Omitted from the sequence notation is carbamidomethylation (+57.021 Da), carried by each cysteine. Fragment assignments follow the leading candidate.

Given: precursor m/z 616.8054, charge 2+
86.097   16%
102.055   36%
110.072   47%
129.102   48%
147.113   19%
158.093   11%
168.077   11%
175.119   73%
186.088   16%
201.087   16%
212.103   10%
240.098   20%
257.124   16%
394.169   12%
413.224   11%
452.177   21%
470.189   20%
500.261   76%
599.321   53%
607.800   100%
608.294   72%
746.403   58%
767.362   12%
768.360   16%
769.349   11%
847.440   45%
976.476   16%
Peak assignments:
102.055,imm E
110.072,imm H
158.093,a2
168.077,b2-H2O
175.119,y1
186.088,b2
201.087,internal AE
240.098,b3-NH3
257.124,b3
413.224,y3
470.189,b5-NH3
500.261,y4
599.321,y5
607.800,p-H2O(2+)
608.294,p-NH3(2+)
746.403,y6
847.440,y7
976.476,y8
First choice: QGAETFVSTHR
Confidence in the match: 0.99
Molecular formula: C52H81N17O18 | Calculated mass: 1231.5945 Da | Precursor mass error: +1.4 ppm | Intensity explained: 81% | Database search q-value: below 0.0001 | Protein match: Glycosyl transferase, family 25 (Pden_2757, A1B5P7) | Residues whose order the peaks leave open: Q1-G2, T9-H10

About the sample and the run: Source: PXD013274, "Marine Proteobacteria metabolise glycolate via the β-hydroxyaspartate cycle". The analysed material came from Paracoccus denitrificans PD1222. Sample conditions: strain: PD1222; material: cells; time: mid-exponential phase; extract: SDS lysate, tryptic peptides (SP3). Protease: trypsin. Mass spectrometer used: Q Exactive.